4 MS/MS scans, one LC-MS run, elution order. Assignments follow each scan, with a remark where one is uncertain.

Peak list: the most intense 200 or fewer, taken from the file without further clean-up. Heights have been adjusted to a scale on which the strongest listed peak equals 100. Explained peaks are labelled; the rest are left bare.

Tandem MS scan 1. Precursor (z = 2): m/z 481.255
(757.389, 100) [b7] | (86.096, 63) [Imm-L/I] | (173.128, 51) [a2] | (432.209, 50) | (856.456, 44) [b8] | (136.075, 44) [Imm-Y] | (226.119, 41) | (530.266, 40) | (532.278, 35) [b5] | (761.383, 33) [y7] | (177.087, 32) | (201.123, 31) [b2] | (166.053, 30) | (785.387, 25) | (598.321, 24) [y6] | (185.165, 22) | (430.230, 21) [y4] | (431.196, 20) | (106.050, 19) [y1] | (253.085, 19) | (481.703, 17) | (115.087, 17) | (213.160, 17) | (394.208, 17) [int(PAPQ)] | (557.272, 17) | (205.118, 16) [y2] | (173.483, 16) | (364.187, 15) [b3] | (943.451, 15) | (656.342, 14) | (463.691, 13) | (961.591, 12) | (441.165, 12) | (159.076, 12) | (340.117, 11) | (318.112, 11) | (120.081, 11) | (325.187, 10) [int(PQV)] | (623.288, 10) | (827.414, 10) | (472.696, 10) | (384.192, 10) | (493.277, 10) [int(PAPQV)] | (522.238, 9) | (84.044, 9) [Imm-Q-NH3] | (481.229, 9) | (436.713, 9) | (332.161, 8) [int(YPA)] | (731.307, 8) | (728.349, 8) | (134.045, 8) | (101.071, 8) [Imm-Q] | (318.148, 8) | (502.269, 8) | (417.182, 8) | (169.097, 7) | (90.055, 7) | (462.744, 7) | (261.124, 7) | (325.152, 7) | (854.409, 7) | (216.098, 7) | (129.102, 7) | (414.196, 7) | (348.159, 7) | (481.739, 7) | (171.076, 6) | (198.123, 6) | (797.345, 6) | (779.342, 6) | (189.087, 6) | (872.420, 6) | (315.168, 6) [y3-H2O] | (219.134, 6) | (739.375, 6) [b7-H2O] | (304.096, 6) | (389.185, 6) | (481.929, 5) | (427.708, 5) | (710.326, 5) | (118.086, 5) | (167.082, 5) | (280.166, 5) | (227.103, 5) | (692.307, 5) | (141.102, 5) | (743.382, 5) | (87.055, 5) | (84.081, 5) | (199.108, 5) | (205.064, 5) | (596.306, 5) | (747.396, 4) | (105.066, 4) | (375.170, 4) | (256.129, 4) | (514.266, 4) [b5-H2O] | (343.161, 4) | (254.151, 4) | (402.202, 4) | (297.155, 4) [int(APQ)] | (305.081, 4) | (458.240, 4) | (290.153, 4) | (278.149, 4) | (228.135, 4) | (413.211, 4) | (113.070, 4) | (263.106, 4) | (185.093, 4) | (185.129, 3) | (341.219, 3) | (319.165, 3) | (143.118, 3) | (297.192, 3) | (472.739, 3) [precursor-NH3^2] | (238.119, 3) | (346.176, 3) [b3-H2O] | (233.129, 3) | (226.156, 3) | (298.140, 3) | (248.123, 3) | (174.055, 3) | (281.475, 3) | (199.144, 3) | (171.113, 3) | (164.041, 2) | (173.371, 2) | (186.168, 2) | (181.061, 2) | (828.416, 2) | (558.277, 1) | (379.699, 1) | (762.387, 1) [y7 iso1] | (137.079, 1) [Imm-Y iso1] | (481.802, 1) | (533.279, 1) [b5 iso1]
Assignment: SIYPAPQVS [strong, 95%]
Theoretical neutral mass: 960.4916 Da
Explained intensity: 39%
Backbone bonds with an ion: 5 of 8

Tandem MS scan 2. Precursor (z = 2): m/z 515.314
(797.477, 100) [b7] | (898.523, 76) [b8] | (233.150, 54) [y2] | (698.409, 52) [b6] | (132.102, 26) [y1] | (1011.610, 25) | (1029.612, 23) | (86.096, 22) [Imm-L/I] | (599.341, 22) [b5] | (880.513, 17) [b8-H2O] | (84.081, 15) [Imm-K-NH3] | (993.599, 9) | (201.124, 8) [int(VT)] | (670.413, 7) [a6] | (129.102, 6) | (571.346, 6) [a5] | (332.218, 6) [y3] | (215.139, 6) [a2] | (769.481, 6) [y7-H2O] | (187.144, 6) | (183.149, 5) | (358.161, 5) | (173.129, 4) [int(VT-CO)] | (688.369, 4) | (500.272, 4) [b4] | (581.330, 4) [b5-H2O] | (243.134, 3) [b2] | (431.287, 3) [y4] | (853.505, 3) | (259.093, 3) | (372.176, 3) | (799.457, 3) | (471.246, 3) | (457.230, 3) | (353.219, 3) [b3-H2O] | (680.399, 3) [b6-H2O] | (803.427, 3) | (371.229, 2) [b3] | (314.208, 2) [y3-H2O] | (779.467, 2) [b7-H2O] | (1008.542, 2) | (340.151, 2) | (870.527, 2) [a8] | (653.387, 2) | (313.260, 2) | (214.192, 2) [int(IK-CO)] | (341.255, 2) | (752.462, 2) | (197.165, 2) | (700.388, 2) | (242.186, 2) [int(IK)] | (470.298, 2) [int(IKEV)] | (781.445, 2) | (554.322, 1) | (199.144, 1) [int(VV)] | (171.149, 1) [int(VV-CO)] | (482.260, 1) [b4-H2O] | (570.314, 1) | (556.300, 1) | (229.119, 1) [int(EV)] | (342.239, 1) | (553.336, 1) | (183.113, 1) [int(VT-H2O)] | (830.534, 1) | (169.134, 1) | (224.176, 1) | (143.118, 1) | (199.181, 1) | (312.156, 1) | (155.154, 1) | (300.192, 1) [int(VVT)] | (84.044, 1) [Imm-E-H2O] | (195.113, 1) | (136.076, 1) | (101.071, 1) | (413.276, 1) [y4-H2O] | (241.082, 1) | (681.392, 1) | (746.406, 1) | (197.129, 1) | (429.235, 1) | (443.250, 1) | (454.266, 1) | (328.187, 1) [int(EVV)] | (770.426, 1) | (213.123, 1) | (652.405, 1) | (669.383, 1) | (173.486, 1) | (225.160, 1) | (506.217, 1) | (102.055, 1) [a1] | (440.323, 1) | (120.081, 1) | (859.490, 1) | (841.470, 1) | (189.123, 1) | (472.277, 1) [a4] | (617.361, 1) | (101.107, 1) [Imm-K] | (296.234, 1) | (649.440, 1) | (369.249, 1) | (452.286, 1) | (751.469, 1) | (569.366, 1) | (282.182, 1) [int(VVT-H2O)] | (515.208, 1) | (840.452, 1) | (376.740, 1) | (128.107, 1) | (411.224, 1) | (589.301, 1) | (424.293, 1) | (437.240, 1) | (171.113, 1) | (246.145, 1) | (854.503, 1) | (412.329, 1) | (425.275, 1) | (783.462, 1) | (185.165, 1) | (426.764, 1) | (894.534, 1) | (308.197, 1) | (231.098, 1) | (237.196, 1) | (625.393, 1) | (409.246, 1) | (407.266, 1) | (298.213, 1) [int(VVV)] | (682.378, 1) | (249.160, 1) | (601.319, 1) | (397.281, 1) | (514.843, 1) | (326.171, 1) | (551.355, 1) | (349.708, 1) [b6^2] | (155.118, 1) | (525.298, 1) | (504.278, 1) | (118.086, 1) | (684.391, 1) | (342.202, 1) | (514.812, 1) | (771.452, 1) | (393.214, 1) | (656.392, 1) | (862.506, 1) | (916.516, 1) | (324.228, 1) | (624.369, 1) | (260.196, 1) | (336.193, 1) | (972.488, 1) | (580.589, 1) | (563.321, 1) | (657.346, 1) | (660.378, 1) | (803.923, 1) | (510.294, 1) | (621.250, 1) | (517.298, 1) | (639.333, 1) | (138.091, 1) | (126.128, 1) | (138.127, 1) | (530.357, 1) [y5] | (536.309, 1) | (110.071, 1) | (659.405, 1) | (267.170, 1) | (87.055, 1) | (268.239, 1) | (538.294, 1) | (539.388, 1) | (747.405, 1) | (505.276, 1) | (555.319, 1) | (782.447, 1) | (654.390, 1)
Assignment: EIKEVVVTL [moderate, 65%]; KLEEVVVTL [very weak, 25%]

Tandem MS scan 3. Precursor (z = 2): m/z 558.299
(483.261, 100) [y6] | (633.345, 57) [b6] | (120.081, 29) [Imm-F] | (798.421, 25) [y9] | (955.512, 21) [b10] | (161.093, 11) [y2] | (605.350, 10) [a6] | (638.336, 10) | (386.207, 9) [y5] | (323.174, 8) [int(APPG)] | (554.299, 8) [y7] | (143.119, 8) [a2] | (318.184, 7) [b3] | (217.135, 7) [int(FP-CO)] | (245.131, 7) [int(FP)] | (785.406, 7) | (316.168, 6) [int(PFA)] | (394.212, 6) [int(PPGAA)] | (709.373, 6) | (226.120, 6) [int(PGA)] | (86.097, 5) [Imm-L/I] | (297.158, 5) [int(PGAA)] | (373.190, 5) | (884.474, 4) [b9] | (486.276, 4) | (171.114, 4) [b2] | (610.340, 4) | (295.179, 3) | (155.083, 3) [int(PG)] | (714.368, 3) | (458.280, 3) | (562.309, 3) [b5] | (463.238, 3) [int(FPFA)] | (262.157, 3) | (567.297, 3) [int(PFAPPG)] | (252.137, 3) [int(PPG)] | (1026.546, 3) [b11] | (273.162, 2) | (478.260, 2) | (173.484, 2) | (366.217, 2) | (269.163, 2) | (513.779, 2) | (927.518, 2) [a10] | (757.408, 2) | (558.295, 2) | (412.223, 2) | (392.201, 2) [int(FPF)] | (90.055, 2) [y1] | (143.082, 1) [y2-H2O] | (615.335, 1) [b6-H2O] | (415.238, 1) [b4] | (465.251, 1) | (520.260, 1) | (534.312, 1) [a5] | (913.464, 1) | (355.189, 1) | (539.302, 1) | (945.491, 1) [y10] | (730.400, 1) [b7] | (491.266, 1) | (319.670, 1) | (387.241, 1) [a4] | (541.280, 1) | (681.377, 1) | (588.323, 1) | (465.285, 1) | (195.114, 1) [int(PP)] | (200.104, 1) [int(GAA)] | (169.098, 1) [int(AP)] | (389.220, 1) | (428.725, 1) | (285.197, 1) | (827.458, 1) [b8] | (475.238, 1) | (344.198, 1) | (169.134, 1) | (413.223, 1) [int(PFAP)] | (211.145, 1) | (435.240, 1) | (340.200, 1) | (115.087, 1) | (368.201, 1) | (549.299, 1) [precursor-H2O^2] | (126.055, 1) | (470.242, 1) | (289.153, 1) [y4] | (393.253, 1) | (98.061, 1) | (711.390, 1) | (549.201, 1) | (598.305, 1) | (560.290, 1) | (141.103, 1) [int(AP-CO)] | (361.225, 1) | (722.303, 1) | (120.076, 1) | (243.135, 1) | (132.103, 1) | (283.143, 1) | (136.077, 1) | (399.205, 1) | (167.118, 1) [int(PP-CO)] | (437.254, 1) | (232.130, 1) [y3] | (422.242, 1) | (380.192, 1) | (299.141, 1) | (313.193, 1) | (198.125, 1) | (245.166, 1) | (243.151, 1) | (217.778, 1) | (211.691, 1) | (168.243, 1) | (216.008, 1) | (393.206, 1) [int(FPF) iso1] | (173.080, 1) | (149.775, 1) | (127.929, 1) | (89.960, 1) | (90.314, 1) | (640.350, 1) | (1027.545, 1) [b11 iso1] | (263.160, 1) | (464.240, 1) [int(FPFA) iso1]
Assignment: GIFPFAPPGAAA [very strong, 99%]
Theoretical neutral mass: 1114.5811 Da
Explained intensity: 79%
Backbone bonds with an ion: 10 of 11
Source protein: MHC class I polypeptide-related sequence A (MICA, Q29983)
Location: 12-23

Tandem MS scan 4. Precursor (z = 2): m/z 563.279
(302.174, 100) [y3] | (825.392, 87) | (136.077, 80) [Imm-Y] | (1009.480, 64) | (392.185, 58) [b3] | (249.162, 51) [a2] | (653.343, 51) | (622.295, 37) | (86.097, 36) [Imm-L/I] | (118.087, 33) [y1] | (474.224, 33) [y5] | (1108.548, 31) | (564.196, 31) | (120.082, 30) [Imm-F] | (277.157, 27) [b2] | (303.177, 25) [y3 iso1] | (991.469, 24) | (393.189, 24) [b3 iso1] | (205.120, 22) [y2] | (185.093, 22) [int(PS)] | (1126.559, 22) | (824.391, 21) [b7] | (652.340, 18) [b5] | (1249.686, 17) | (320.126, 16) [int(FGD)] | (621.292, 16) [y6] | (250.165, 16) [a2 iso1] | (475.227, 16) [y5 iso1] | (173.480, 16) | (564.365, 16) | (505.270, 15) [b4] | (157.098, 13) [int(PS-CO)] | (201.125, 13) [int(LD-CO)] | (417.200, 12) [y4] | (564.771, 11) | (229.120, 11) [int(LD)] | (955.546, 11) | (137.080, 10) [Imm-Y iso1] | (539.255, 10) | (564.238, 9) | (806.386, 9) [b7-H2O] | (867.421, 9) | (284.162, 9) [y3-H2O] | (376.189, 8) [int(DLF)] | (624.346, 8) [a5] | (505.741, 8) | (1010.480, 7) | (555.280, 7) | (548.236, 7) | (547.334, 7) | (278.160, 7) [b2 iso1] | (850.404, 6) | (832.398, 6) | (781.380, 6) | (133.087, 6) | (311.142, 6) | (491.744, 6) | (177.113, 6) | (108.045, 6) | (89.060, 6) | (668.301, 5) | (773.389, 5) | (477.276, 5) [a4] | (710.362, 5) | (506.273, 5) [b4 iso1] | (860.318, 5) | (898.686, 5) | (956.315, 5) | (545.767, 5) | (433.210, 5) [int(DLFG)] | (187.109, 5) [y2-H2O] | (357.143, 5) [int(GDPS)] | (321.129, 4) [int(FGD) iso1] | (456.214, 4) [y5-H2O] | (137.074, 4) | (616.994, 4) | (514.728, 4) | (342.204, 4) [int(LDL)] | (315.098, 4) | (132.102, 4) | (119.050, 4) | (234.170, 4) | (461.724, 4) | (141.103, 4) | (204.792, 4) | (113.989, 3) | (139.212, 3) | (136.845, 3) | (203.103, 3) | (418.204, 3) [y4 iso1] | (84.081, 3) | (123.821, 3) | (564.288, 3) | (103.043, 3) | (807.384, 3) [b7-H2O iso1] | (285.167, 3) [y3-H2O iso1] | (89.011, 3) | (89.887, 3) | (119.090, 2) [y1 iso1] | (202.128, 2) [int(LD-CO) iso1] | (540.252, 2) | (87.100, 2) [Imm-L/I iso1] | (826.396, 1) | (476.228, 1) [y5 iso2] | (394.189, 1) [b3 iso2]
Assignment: YLDLFGDPSV [very strong, 99%]
Theoretical neutral mass: 1124.5390 Da
Explained intensity: 56%
Backbone bonds with an ion: 8 of 9
Source protein: Farnesyl pyrophosphate synthase (FDPS, P14324)
Location: 311-320

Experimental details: Biological source: Homo sapiens. HLA-I complexes from SK-N-MC/HLA-A*02:01 cells were immunoprecipitated (bb7.2 then w6/32) and acid-eluted. Peptides were fractionated on monolithic C18 RP-HPLC into pools, then analysed label-free on an Orbitrap Fusion. Sample conditions: run type: fraction series; strain: SK-N-MC expressing HLA-A*02:01; material: cells; health: Ewing sarcoma; treatment: untreated; extract: HLA class I peptides (bb7.2 immunoprecipitation); fraction: 4. These peptides were analyzed without prior protease digestion. Mass spectrometer: Orbitrap Fusion.